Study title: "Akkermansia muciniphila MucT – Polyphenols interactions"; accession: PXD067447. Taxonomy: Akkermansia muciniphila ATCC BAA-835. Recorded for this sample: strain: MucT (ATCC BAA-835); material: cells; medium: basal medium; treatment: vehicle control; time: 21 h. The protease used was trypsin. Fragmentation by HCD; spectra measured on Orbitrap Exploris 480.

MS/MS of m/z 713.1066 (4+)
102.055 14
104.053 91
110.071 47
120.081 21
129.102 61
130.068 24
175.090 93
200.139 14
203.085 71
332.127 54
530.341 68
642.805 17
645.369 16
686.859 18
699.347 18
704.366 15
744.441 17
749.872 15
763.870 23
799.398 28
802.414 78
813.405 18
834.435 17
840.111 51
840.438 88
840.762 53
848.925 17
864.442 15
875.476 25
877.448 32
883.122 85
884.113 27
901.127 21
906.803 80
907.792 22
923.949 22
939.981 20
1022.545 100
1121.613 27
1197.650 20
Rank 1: MAELGFRVVSNGTDNHVFMVDLRNK (0.90)
Mods: none; Precursor mass error: -4.9 ppm; Matched intensity: 67%; Cleavages seen: 12 of 24; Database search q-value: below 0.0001; Organism: Akkermansia muciniphila; Observed mass: 2848.397 Da; Residues whose order the peaks leave open: G5-V9, S10-D14, N15-H16, L22-K25
Ions assigned:
102.055 14 imm. E
104.053 91 imm. M
110.071 47 imm. H
120.081 21 imm. F
129.102 61 y1-H2O
130.068 24 none
175.090 93 a2
200.139 14 none
203.085 71 b2
332.127 54 b3
530.341 68 y4
642.805 17 none
645.369 16 y5
686.859 18 y11++
699.347 18 none
704.366 15 none
744.441 17 y6
749.872 15 none
763.870 23 none
799.398 28 none
802.414 78 y21+++
813.405 18 none
834.435 17 none
840.111 51 y22+++
840.438 88 none
840.762 53 none
848.925 17 none
864.442 15 none
875.476 25 y7
877.448 32 none
883.122 85 y23+++
884.113 27 none
901.127 21 none
906.803 80 y24+++
907.792 22 none
923.949 22 y16++
939.981 20 none
1022.545 100 y8
1121.613 27 y9
1197.650 20 none